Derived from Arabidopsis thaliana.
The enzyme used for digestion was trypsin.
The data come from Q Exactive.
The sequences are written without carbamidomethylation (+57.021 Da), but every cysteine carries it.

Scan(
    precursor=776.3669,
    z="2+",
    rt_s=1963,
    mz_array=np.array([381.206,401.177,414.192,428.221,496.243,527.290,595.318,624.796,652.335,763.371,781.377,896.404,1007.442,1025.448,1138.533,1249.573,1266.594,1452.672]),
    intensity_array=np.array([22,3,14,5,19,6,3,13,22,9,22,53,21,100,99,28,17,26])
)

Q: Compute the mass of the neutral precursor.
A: Using (m/z − 1.00728) × 2, the mass is 1550.719 Da.

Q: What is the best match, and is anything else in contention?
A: VGEQLEDEGVDSFK
Probability correct: 99%

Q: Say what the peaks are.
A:
- y9, 1025.448
- y10, 1138.533
- y8, 896.404
- y11-NH3, 1249.573
- y6, 652.335
- y7, 781.377
- y9-H2O, 1007.442
- y4, 496.243
- y11, 1266.594
- y11-H2O^2+, 624.796
- y7-H2O, 763.371
- b5, 527.290
- y5, 595.318

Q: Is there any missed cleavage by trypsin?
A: The peptide contains none.

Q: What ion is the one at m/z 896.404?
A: At m/z 896.404 the ion is y8, which denotes the last 8 residues (DEGVDSFK), charge 1+.